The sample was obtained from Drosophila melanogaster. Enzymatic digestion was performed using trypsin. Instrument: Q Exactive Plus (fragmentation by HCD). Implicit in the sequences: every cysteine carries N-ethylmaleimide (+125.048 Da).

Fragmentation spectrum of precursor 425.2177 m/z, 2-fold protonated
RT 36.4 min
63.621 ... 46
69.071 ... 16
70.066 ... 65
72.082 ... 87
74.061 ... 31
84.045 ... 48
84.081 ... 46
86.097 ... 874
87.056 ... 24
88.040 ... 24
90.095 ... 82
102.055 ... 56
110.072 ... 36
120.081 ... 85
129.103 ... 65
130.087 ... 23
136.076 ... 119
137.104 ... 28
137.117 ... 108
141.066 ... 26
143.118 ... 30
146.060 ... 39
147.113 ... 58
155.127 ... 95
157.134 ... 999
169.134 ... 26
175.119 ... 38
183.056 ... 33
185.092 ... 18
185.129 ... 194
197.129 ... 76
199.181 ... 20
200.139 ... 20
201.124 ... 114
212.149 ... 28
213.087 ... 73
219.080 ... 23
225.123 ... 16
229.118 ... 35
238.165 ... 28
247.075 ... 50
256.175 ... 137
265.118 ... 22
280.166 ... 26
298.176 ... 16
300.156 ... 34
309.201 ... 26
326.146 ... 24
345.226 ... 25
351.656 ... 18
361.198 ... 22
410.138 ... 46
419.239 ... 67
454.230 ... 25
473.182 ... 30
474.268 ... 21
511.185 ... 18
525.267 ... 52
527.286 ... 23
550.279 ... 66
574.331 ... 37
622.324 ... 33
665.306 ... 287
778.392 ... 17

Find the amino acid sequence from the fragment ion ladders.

Neutral mass 848.421 Da (precursor m/z 425.2177, 2+).

y ions, from the C-terminus, starting at water plus a proton (19.018):
y1 155.127: +136.109 = K(+8.01)
y2 256.175: +101.048 = T
y3 419.239: +163.064 = Y
y4 550.279: +131.040 = M
y5 665.306: +115.027 = D
y6 778.392: +113.086 = L/I
What remains between the final y ion and the whole peptide (MH+)? 71.04 = A

b series from the N-terminal end, starting value H+ (1.007):
b2 185.129: +184.122 = maybe A + L/I; order not shown
b3 300.156: +115.027 = D

Matched peptide: AIDMYTK[+8.0142]. Calculated mass: 848.419 Da. Telling L from I takes more than these masses.

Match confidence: confident, 99%
Marked peaks: 157.134 [a(2)] | 86.097 [imm. L/I] | 665.306 [y(5)] | 185.129 [b(2)] | 256.175 [y(2)] | 136.076 [imm. Y] | 201.124 [ID-CO internal] | 137.117 [y(1)-H2O] | 155.127 [y(1)] | 419.239 [y(3)] | 550.279 [y(4)] | 247.075 [DM internal] | 410.138 [DMY internal] | 229.118 [ID internal] | 300.156 [b(3)] | 74.061 [imm. T] | 238.165 [y(2)-H2O] | 88.040 [imm. D] | 219.080 [DM-CO internal] | 265.118 [YT internal] | 511.185 [DMYT internal] | 778.392 [y(6)]